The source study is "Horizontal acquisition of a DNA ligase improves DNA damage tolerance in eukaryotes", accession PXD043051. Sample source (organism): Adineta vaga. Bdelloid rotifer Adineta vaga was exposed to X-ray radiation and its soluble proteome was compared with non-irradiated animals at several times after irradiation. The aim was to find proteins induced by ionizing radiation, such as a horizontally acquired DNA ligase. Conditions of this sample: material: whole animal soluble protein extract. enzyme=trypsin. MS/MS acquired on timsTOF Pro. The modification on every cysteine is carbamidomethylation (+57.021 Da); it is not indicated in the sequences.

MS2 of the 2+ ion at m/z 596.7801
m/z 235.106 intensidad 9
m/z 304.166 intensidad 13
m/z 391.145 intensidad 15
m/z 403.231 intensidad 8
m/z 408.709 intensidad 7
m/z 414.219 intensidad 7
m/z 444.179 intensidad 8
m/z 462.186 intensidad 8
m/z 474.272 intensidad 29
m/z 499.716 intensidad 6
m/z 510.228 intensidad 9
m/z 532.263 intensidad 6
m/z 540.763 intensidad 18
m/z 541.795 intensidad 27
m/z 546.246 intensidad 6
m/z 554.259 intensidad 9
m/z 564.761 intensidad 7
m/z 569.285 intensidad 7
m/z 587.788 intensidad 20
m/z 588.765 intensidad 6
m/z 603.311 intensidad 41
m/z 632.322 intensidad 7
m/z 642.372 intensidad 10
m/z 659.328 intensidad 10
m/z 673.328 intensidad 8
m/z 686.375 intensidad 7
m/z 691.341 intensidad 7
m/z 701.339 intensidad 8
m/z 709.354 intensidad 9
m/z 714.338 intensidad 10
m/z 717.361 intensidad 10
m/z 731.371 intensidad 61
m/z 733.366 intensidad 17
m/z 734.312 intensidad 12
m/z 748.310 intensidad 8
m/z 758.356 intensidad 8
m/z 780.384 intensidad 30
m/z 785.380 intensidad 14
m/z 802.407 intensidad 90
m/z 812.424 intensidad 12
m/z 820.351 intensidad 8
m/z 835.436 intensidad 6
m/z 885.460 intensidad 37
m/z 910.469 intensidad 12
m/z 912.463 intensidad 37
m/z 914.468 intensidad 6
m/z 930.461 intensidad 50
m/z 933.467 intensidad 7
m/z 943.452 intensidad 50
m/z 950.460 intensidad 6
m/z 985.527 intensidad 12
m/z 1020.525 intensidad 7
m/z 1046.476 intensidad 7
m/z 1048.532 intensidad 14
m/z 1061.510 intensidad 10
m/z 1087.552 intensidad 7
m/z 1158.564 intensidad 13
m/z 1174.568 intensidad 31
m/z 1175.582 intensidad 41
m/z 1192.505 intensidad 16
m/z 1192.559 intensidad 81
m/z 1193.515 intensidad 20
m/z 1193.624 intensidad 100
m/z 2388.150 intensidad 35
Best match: MMQAQEAVER - 99%
PTMs: none
Chemical formula: C47H81N15O17S2
Matched intensity: 32%
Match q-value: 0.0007
Order not fixed by the main ion series: E9-R10
Peak annotations:
m/z 304.17: y2 +ER
m/z 403.23: y3 +V
m/z 474.27: y4 +A
m/z 603.31: y5 +E
m/z 731.37: y6 +Q
m/z 802.41: y7 +A
m/z 930.46: y8 +Q
m/z 1061.51: y9 +M
m/z 391.15: b3 +MMQ
m/z 462.19: b4 +A
m/z 714.34: y6-NH3
m/z 785.38: y7-NH3
m/z 912.46: y8-H2O
m/z 444.18: b4-H2O